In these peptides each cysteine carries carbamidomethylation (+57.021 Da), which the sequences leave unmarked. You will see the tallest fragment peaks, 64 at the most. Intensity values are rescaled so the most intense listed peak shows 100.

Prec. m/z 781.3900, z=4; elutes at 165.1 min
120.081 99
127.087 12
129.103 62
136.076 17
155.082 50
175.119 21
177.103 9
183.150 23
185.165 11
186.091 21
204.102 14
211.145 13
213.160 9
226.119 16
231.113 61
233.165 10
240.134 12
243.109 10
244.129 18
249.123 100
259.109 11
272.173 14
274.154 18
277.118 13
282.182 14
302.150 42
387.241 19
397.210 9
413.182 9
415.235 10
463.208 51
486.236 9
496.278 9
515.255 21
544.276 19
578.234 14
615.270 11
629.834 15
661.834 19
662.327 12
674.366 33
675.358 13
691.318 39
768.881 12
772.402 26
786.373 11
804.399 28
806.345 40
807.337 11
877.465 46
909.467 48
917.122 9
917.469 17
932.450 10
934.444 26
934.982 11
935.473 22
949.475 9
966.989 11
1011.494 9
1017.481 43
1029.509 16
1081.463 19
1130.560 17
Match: EFPGFLENQKDPLAVDKIM(ox)KDLDQCR (confident)
Elemental formula: C136H216N36O44S2
Backbone bonds with an ion: 13 of 25
Precursor neutral mass: 3121.531 Da
Residues the ladder does not order: E1-F2, G4-K10, P12-L13, V15-D16, K17-I18, M19-K20, Q24-C25
Peaks accounted for: a2 249.123 | imm. F 120.081 | y3 463.208 | y15 2+ 909.467 | y15-CH4SO 2+ 877.465 | y8-CH4SO 1017.481 | internal-FPG 302.150 | y6 806.345 | y5 691.318 | y13 2+ 804.399 | y13-CH4SO 2+ 772.402 | y1 175.119 | internal-PGFLE 544.276 | y8 1081.463 | y10 2+ 661.834 | y9-CH4SO 1130.560 | y10-CH4SO 2+ 629.834 | internal-PLA 282.182 | y4 578.234 | b2 277.118 | y12 2+ 768.881 | b2-H2O 259.109 | y16 2+ 966.989 | y16-CH4SO 2+ 934.982 | internal-PGFL 415.235 | b4-H2O 413.182 | y23 3+ 917.122 | internal-DPLA 397.210 | y24 3+ 949.475 | internal-PLAVD 496.278

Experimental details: The biological source of the sample is Homo sapiens. Digestion protease: trypsin. Ions fragmented via HCD.